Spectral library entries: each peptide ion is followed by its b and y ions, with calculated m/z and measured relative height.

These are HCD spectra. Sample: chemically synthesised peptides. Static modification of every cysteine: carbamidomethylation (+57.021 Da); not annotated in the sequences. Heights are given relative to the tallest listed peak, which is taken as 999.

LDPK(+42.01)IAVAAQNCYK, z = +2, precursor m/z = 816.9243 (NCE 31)
{147.113, 50} y1
{229.118, 40} b2
{310.176, 60} y2
{326.171, 10} b3
{470.207, 130} y3
{496.277, 220} b4
{584.250, 190} y4
{609.361, 120} b5
{654.342, 30} y11++
{680.398, 90} b6
{702.869, 709} y12++
{712.308, 170} y5
{779.466, 40} b7
{783.345, 330} y6
{850.503, 10} b8
{854.383, 709} y7
{953.451, 450} y8
{1024.488, 999} y9
{1137.572, 609} y10
{1307.678, 80} y11
{1404.730, 50} y12

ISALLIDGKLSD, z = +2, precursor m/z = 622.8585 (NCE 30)
{134.045, 137} y1
{201.123, 387} b2
{221.077, 287} y2
{272.160, 999} b3
{334.161, 50} y3
{385.245, 961} b4
{456.282, 75} b9++
{462.256, 62} y4
{498.329, 350} b5
{519.277, 437} y5
{634.304, 812} y6
{747.388, 986} y7
{860.472, 649} y8
{911.556, 75} b9
{973.556, 212} y9
{1024.640, 137} b10
{1044.594, 200} y10
{1131.626, 200} y11

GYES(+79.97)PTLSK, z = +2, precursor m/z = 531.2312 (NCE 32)
{147.113, 350} y1
{221.092, 689} b2
{234.145, 819} y2
{347.229, 400} y3
{421.189, 50} y7++
{448.277, 160} y4
{502.720, 90} y8++
{545.329, 999} y5
{712.328, 400} y6
{841.370, 180} y7

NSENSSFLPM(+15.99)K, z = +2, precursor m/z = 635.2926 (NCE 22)
{147.113, 49} y1
{202.082, 213} b2
{331.125, 164} b3
{391.201, 999} y3
{445.168, 98} b4
{504.285, 131} y4
{534.755, 49} y9++
{578.271, 82} y10++
{651.353, 131} y5
{738.385, 164} y6
{825.417, 213} y7
{879.384, 131} b8
{939.460, 360} y8
{1068.503, 229} y9

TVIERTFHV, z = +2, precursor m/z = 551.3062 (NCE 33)
{118.086, 110} y1
{201.123, 250} b2
{255.145, 240} y2
{402.214, 60} y3
{451.248, 160} y7++
{492.767, 150} b8++
{500.782, 80} y8++
{599.351, 60} b5
{659.362, 90} y5
{700.399, 80} b6
{788.405, 240} y6
{847.467, 440} b7
{901.489, 999} y7
{984.526, 50} b8

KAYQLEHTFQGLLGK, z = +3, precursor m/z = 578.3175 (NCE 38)
{147.113, 385} y1
{200.139, 86} b2
{204.134, 999} y2
{317.218, 428} y3
{363.203, 29} b3
{430.302, 57} y4
{435.727, 128} b7++
{486.251, 143} b8++
{487.324, 200} y5
{491.261, 43} b4
{500.782, 71} y9++
{559.785, 71} b9++
{604.345, 71} b5
{623.814, 71} b10++
{652.325, 171} b11++
{685.875, 43} y12++
{733.388, 143} b6
{762.451, 171} y7
{767.407, 43} y13++
{793.920, 14} b14++
{802.925, 43} y14++
{863.499, 185} y8
{870.447, 57} b7
{971.495, 29} b8
{1000.557, 86} y9
{1118.563, 43} b9
{1129.600, 57} y10
{1242.684, 43} y11
{1303.643, 29} b11

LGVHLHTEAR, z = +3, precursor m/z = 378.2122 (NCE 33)
{171.113, 50} b2
{175.119, 200} y1
{246.156, 430} y2
{307.156, 90} y5++
{363.698, 40} y6++
{375.199, 90} y3
{407.240, 120} b4
{432.228, 360} y7++
{476.246, 330} y4
{481.762, 30} y8++
{510.273, 150} y9++
{613.305, 999} y5
{726.389, 629} y6
{863.448, 100} y7